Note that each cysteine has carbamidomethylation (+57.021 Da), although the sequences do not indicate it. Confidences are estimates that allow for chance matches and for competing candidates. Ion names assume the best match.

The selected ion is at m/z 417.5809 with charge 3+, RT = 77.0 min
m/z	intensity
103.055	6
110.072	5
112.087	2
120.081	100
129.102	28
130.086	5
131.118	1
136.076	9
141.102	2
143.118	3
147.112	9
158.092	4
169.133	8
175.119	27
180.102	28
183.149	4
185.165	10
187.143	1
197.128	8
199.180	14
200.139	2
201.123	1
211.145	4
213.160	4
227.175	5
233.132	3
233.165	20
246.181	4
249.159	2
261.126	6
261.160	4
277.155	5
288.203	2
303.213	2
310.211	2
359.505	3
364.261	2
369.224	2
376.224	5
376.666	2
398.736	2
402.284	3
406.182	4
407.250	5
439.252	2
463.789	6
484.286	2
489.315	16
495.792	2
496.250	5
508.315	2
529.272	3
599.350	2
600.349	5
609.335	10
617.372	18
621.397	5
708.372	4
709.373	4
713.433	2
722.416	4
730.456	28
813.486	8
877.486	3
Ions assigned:
112.087  imm. R-17
120.081  imm. F
158.092  y1-17
175.119  y1
199.180  LL-28 internal
227.175  LL internal
233.132  LM(+15.99)-28 internal
233.165  a2
261.126  LM(+15.99) internal
261.160  b2
303.213  y2
402.284  y3
407.250  y7-64(2+)
439.252  y7(2+)
463.789  y8-64(2+)
489.315  y4
495.792  y8(2+)
600.349  y5-17
617.372  y5
713.433  y6-17
730.456  y6
877.486  y7
Candidate: FLLM(+15.99)LQSVKR
Confidence: 99%
Monoisotopic mass: 1249.7217 Da; Error: -0.6 ppm; Intensity explained: 56%

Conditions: Derived from Homo sapiens. Experimental condition: strain: HUVEC (primary human umbilical vein endothelial cells); material: endothelial cells; treatment: interleukin 1-beta; extract: nuclear protein fraction; method: label-free DDA, Q Exactive. Proteolysis was carried out with trypsin. Fragmentation type: HCD.